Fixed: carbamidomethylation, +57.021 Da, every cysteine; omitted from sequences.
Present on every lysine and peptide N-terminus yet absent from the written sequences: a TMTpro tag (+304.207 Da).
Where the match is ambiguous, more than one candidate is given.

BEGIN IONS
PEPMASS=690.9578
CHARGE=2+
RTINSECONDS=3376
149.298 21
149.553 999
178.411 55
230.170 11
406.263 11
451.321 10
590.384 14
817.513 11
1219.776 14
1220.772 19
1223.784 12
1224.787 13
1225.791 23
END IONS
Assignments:
m/z 406.263: b1
m/z 451.321: y1
m/z 590.384: b3
m/z 817.513: b5
Matches: {"TIALNLK": "75%", "LATQVIK": "10%"}

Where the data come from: Species: Homo sapiens. Recorded for this sample: strain: HCT116; material: cell lysate; extract: soluble fraction after 48-58 °C heat gradient; multiplexed treatments: water control, O-acetyl-ADP-ribose, ADP-ribose, nicotinamide, NAD, AMP (1 mM each). The digestion used trypsin. The mass spectrometer used was Orbitrap Fusion Lumos, with HCD as the fragmentation method.